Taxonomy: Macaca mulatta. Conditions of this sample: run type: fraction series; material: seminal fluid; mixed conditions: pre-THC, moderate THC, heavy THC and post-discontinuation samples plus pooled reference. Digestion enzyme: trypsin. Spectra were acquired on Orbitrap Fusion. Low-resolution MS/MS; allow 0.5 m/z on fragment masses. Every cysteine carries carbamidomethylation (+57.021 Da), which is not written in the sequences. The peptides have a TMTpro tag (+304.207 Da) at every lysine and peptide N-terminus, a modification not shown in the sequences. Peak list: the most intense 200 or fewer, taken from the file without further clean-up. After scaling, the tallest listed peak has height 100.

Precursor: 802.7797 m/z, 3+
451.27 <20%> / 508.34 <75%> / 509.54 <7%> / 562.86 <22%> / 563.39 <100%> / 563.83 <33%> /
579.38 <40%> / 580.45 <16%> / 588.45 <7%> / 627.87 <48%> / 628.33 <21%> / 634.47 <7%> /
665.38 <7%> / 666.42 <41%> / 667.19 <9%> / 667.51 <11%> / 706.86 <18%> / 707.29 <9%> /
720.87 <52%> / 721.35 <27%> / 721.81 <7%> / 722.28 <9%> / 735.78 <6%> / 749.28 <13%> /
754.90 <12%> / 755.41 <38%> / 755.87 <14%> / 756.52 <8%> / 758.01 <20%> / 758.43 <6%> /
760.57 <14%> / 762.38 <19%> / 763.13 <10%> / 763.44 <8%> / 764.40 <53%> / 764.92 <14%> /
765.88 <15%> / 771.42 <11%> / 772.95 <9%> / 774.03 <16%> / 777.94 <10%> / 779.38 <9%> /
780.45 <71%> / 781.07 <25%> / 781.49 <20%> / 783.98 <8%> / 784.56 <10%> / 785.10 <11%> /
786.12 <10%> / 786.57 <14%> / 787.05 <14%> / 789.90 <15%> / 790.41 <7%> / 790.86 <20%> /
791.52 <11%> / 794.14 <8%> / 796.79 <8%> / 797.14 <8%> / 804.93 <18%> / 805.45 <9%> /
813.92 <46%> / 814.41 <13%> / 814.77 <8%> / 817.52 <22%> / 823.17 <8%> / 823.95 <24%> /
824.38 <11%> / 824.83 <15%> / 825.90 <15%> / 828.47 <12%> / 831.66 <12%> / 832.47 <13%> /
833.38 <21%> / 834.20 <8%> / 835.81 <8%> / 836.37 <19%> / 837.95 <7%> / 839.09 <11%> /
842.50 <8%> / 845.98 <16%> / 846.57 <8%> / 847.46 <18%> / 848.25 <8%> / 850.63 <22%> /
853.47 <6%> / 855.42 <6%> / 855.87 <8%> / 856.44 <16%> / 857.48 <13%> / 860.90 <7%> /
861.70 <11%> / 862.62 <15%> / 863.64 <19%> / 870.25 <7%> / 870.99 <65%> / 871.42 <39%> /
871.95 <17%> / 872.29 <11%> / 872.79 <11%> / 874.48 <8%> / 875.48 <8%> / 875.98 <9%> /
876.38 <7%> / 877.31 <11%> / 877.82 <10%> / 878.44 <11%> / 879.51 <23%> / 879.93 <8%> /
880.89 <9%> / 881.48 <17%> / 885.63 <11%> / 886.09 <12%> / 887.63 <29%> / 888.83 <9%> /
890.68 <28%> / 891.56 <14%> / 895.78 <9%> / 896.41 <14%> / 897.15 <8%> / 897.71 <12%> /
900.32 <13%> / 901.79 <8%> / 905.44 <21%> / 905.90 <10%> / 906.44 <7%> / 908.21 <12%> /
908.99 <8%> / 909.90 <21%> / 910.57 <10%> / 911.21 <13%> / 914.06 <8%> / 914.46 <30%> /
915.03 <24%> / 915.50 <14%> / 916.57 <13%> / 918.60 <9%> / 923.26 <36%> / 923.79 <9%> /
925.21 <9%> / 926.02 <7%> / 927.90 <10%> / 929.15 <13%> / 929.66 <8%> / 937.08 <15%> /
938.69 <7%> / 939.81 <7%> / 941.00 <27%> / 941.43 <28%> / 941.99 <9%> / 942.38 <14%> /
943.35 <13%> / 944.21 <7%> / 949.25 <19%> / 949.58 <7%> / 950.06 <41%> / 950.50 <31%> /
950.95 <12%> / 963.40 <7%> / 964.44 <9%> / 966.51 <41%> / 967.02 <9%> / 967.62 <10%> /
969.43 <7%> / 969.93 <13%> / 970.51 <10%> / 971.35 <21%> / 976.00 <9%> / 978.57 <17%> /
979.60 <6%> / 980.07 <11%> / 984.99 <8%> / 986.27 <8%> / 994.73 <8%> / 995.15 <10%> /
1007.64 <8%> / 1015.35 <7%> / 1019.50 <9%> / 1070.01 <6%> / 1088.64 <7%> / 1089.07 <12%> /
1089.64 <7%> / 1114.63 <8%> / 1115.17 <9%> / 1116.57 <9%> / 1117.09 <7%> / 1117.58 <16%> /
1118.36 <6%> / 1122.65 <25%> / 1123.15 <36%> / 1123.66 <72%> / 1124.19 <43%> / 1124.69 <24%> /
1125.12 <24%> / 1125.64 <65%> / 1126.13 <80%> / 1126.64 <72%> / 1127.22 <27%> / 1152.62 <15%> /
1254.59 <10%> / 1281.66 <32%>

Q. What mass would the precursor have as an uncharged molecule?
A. Subtract 1.00728 from the m/z and multiply the result by 3: 2405.317 Da.

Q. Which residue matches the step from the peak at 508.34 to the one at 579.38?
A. The gap comes to 71.04. The residue that fits is alanine (A), residue mass 71.04.

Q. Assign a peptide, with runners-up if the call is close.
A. LKCDEWSVNSAGK - very high

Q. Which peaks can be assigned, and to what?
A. 451.27 y1; 508.34 y2; 563.39 b4^2; 579.38 y3; 580.45 y3 isotope; 627.87 b5^2; 666.42 y4; 720.87 b6^2; 764.40 b7^2; 780.45 y5; 813.92 b8^2; 850.63 b2; 870.99 b9^2; 879.51 y6; 914.46 b10^2; 950.06 b11^2; 966.51 y7; 978.57 b12^2; 995.15 y12^2; 1125.64 b4; 1152.62 y8; 1281.66 y9

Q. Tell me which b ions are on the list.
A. b2, b4, b5, b6, b7, b8, b9, b10, b11 and b12.

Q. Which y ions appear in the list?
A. y1, y2, y3, y4, y5, y6, y7, y8, y9 and y12.